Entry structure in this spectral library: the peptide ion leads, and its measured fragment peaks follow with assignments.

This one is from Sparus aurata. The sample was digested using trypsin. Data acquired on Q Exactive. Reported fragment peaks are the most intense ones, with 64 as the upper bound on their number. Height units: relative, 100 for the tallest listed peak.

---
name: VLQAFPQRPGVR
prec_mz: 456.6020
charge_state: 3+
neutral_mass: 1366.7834
MZ: [101.071, 103.602, 120.081, 129.102, 130.086, 130.267, 132.857, 136.075, 144.407, 145.831, 147.113, 148.943, 155.081, 175.119, 177.467, 185.164, 195.076, 283.038, 327.195, 396.727, 405.240, 426.246, 428.262, 442.258, 502.703, 514.292, 569.316, 569.806, 576.204, 578.321, 634.145, 634.858, 635.366, 716.816, 735.995, 792.444, 832.256, 1074.236, 1325.521]
rel_int: [26, 14, 100, 38, 20, 13, 16, 16, 23, 13, 35, 16, 18, 46, 15, 48, 20, 22, 64, 28, 23, 20, 19, 17, 17, 50, 28, 32, 19, 100, 15, 19, 22, 15, 16, 24, 15, 18, 16]
ion: ["imm. Q", null, "imm. F", null, null, null, null, null, null, null, null, null, "PG internal", "y1", null, "a2", null, null, null, "y7-NH3(2+)", "y7(2+)", null, "y4", null, null, "y9(2+)", null, "y10-NH3(2+)", null, "y10(2+)", null, "y11(2+)", "y11(2+) 13C", null, null, "y7-NH3", null, null, null]
Assignment confidence: near certain

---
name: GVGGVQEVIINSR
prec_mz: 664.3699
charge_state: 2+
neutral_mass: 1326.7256
MZ: [107.431, 107.477, 107.679, 108.302, 110.292, 120.081, 129.102, 136.076, 158.935, 196.549, 214.119, 243.156, 251.403, 271.139, 278.113, 283.036, 283.086, 333.818, 336.438, 366.250, 372.691, 431.805, 463.876, 470.763, 512.744, 562.778, 589.720, 593.012, 602.360, 642.307, 643.386, 655.955, 701.428, 746.313, 767.705, 830.471, 958.525]
rel_int: [34, 29, 29, 30, 31, 53, 75, 77, 31, 37, 51, 36, 32, 56, 53, 40, 34, 39, 33, 34, 36, 30, 39, 49, 35, 36, 34, 43, 80, 38, 42, 41, 76, 36, 41, 96, 100]
ion: [null, null, null, null, null, null, "a2", null, null, null, "b3", null, null, "b4", null, null, null, null, null, null, null, null, null, "y8-H2O(2+)", null, null, null, null, "y5", null, null, null, "y6", null, null, "y7", "y8"]
Assignment confidence: near certain